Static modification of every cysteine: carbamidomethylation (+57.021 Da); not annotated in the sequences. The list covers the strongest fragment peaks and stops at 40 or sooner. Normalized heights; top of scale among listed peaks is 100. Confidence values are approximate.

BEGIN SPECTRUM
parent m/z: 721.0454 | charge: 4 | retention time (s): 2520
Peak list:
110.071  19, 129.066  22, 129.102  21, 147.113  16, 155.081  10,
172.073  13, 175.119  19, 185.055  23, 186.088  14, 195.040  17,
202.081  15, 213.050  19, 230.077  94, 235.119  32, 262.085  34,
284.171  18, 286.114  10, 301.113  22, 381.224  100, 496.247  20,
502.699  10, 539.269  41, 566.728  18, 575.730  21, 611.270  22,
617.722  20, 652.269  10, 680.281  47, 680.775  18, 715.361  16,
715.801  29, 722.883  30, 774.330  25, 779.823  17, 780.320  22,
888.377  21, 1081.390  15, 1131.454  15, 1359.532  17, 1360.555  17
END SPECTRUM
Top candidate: DNAGDQHGGGGGGGGGAGAAGGGGGGENYDDPHK via the M+1 peak, 90%
PTMs: none
Matched intensity: 67%
Cleavages seen: 13 of 33
Peak assignments: 381.224 [y3]; 230.077 [b2]; 680.281 [y14^2+]; 235.119 [int. PH]; 715.801 [y15^2+]; 774.330 [y6]; 129.066 [int. AG]; 611.270 [y5]; 301.113 [b3]; 780.320 [y17^2+ iso1]; 129.102 [y1-18]; 888.377 [y7]; 496.247 [y4]; 617.722 [b16-17^2+]; 213.050 [b2-17]; 110.071 [imm. H]; 284.171 [y2]; 779.823 [y17^2+]; 1359.532 [y14]; 147.113 [y1]; 202.081 [a2]; 1131.454 [y10]; 186.088 [int. NA]

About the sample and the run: The specimen is from Homo sapiens. Conditions of this sample: strain: primary erythroid progenitor (CFU-E) cells; material: whole cell lysate; clinical group: healthy donor; treatment: unstimulated, growth factor deprived; method: label-free LC-MS/MS, Q Exactive. The spectra were recorded with HCD fragmentation.